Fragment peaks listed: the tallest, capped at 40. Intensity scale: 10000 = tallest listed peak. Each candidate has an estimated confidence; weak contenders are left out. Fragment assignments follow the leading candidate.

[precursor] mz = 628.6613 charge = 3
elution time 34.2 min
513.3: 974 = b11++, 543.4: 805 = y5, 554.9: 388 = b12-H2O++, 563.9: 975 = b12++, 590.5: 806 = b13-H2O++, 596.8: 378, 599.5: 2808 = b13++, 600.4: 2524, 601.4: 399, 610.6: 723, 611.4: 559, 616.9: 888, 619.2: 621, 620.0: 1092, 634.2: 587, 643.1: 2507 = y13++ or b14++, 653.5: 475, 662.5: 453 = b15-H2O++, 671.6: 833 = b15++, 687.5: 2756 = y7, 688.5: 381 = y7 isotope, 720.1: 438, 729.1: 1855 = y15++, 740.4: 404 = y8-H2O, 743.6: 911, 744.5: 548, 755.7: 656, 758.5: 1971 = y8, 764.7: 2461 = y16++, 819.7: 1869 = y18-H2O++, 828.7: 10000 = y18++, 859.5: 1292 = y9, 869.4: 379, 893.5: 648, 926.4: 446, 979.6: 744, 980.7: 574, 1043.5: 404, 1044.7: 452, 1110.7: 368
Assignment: VEGAAGDPTKVTASGPGLEK [confident, 99%]
Mods: none
Chemical formula: C80H134N22O30
Precursor mass error: -0.8 ppm
Share of listed intensity explained: 69%
Cleavages seen: 7 of 19
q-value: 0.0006
Measured neutral mass: 1882.962 Da
Residues whose order the peaks leave open: V1-E2, G3-A4, G6-V11, S14-G15, P16-K20

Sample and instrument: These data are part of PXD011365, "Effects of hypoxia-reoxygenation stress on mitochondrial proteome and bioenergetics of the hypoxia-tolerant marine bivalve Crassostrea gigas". Source species: Magallana gigas. Recorded for this sample: material: gill mitochondria. Digestion was done with trypsin. The peptide ions were fragmented by CID. MS2 resolution: low (0.5 m/z tolerance).